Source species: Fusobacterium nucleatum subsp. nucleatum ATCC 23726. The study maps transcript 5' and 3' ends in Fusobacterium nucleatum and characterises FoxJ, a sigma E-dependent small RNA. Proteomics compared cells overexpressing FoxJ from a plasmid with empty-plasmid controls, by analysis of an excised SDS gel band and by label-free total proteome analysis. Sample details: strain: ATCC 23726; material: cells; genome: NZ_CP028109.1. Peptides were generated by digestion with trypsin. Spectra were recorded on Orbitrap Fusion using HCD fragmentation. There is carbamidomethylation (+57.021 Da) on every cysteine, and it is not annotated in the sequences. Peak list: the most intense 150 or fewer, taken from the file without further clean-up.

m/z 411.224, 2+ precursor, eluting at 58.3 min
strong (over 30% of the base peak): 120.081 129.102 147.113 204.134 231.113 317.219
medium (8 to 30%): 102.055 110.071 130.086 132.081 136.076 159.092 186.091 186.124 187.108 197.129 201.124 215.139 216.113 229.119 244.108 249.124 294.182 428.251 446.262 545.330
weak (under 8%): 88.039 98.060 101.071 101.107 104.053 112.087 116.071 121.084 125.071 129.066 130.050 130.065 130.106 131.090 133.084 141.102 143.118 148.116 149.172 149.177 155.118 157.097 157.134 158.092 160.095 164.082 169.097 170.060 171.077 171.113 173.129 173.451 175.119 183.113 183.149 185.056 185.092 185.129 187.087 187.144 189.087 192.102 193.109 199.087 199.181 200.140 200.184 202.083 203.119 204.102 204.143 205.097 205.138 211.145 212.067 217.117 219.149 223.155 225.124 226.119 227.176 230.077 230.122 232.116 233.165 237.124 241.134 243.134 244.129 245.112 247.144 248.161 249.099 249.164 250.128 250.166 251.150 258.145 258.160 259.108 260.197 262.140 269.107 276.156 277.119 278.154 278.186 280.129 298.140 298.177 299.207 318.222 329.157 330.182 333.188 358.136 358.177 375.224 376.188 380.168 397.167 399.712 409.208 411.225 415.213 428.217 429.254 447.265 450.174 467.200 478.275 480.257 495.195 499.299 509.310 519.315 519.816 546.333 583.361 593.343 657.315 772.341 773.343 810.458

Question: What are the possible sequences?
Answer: EFVEIGK
Estimated confidence: 0.99

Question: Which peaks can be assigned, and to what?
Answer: 101.11 K immonium, 102.06 a1, 120.08 F immonium, 121.08 F immonium 13C, 129.10 y1-H2O, 130.09 y1-NH3, 131.09 y1-NH3 13C, 143.12 internal IG-CO, 147.11 y1, 148.12 y1 13C, 171.11 internal IG, 186.12 y2-H2O, 187.11 y2-NH3, 201.12 internal VE-CO, 204.13 y2, 205.14 y2 13C, 215.14 internal EI-CO, 219.15 internal FV-CO, 225.12 internal EI-H2O, 229.12 internal VE, 230.12 internal VE 13C, 243.13 internal EI, 247.14 internal FV, 249.12 a2, 250.13 a2 13C, 259.11 b2-H2O, 277.12 b2, 299.21 y3-H2O, 317.22 y3, 318.22 y3 13C, 358.18 b3-H2O, 376.19 b3, 411.23 prec++, 428.25 y4-H2O, 429.25 y4-H2O 13C, 446.26 y4, 447.27 y4 13C, 545.33 y5, 546.33 y5 13C

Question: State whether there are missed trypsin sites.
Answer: Zero missed sites.